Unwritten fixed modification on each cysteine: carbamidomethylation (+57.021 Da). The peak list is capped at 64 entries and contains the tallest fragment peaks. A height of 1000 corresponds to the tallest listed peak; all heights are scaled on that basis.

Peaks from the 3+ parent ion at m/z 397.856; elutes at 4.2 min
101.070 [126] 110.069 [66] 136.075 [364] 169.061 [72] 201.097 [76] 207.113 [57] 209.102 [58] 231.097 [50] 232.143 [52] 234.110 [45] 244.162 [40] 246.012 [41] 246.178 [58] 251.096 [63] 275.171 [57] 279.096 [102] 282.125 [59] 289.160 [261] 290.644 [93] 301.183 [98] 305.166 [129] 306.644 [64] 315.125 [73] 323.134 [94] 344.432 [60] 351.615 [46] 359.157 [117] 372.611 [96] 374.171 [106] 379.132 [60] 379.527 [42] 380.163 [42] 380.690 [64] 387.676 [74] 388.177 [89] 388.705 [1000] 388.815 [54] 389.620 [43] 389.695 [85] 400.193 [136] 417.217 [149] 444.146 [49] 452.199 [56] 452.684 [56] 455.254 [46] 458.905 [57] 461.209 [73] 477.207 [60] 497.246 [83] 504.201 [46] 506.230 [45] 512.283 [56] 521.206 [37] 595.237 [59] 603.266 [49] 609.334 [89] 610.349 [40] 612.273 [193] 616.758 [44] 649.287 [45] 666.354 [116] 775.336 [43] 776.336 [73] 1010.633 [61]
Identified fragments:
- y2 +GR, 232.143
- y3 +G, 289.160
- y4 +Q, 417.217
- y5^2 +Y, 290.644
- y8^2 +PED, 461.209
- b4, 497.246
- b5 +D, 612.273
- b5^2, 306.644
- b6 +Y, 775.336
- b6^2, 388.177
- b7^2 +Q, 452.199
- y4-NH3, 400.193
- b5-NH3, 595.237
- imm Q, 101.070
- imm Y, 136.075
Proposed peptide: NRPEDYQGGR (99%)
Modified residues: none
Molecular formula: C48H74N18O18
Theoretical neutral mass: 1190.5428 Da
Bond coverage: 6 of 9
From protein: Protein disulfide-isomerase A6 (PDIA6, Q15084)
Protein positions: 109-118
Residues the ladder does not order: N1-R2, P3-E4, G9-R10

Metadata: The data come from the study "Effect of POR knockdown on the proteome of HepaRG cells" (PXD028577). The biological source of the sample is Homo sapiens. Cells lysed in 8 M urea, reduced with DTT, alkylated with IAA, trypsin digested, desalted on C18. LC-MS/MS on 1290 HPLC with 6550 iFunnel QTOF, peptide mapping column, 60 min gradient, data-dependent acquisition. Conditions of this sample: strain: HepaRG; material: differentiated HepaRG cells. The protein sample was treated with trypsin for digestion. Acquisition instrument: 6550 iFunnel Q-TOF LC/MS.